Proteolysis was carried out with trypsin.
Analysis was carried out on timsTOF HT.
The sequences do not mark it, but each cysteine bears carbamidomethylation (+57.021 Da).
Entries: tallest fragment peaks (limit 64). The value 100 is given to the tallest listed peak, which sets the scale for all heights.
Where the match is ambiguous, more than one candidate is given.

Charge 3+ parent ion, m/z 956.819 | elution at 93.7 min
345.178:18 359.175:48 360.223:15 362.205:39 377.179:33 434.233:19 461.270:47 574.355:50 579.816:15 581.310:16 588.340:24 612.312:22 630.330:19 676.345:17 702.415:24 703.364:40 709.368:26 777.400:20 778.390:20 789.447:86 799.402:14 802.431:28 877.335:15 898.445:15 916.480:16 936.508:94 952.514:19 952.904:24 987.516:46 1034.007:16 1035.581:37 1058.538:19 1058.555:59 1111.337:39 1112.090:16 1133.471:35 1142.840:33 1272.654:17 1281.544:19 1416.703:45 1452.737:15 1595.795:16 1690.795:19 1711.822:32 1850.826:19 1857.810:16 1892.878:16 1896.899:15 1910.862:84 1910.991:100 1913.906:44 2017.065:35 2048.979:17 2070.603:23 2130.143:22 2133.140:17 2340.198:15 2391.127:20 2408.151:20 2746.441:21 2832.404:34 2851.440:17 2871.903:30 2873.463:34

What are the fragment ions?
362.205: y3, 461.270: y4, 574.355: y5, 702.415: y6, 789.447: y7, 936.508: y8, 1035.581: y9, 676.345: y13(2+), 1452.737: y14, 1711.822: y17, 1034.007: y21(2+), 360.223: b3, 588.340: b5, 703.364: b6, 802.431: b7, 916.480: b8, 987.516: b9, 1058.555: b10, 1272.654: b12, 1416.703: b14, 2408.151: b24, 345.178: y3-NH3, 581.310: y11-H2O(2+), 2048.979: y21-H2O, 2391.127: b24-NH3

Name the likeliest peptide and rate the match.
1. VLFVEDVNAAVDGSTDGGSVFSQLVQSK (confidence 99%)